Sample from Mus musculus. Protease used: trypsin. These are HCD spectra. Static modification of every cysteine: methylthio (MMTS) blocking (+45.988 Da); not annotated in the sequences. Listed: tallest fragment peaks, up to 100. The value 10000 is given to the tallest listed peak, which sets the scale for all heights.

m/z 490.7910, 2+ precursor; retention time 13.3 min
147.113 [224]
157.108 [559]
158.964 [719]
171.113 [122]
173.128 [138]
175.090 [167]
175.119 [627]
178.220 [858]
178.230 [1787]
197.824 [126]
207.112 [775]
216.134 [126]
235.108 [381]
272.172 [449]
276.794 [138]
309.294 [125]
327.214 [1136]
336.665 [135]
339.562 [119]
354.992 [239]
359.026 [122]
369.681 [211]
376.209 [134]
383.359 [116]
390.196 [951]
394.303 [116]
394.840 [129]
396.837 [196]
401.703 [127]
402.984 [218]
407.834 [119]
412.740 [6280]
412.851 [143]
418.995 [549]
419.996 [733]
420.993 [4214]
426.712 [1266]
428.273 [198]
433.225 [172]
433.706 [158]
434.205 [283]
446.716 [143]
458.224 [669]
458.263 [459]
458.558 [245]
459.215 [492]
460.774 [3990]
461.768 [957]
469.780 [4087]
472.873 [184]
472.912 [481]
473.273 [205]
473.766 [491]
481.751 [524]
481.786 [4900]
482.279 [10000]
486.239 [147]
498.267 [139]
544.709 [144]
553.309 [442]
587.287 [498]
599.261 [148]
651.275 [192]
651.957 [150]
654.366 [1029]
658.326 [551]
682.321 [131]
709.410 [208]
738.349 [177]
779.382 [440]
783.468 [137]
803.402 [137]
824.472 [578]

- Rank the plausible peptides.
  VARPERPR 95%

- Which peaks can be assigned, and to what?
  [(157.108, "y(1)-H2O"), (171.113, "b(2)"), (175.119, "y(1)"), (272.172, "y(2)"), (327.214, "b(3)"), (428.273, "y(3)"), (481.786, "precursor-H2O^2"), (482.279, "precursor-NH3^2"), (553.309, "b(5)"), (654.366, "y(5)"), (709.410, "b(6)")]

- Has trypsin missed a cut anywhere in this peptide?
  No missed sites.